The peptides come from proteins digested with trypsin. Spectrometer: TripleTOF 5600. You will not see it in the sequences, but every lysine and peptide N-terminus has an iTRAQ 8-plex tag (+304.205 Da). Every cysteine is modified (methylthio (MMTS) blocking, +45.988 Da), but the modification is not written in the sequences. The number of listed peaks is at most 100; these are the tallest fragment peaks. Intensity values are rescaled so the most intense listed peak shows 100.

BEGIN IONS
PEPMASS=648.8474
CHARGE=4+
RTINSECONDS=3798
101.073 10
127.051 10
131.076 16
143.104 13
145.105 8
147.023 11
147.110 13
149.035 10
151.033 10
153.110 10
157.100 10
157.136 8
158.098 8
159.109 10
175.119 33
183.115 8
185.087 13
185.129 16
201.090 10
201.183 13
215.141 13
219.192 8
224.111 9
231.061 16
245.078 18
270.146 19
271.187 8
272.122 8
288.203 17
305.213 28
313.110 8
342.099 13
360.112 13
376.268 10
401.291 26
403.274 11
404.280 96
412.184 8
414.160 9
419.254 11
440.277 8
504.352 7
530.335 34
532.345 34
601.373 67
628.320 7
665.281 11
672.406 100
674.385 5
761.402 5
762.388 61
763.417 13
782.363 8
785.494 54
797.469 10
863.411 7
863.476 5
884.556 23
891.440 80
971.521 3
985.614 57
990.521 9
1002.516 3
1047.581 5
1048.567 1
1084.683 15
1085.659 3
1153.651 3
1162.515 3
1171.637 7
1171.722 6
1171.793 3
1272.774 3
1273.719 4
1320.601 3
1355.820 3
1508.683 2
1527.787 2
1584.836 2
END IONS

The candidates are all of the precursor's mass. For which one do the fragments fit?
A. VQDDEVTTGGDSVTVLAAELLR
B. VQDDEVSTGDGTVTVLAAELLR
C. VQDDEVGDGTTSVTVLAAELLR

C: VQDDEVGDGTTSVTVLAAELLR.

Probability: 0.99
Annotated peaks:
y6 672.41
b1 404.28
b5 891.44
y5 601.37
b4 762.39
y9 985.61
y7 785.49
b2 532.35
y4 530.34
y1 175.12
whole tag 305.21
y3 401.29
y8 884.56
int DE 245.08
y2 288.20
int DD 231.06
int LA 185.13
y10 1084.68
int AE 201.09
b6 990.52
int LA-CO 157.14
a2 504.35
y11 1171.72
y12 1272.77
b10 1320.60
y13-H2O 1355.82
y16-H2O 1584.84
b12 1508.68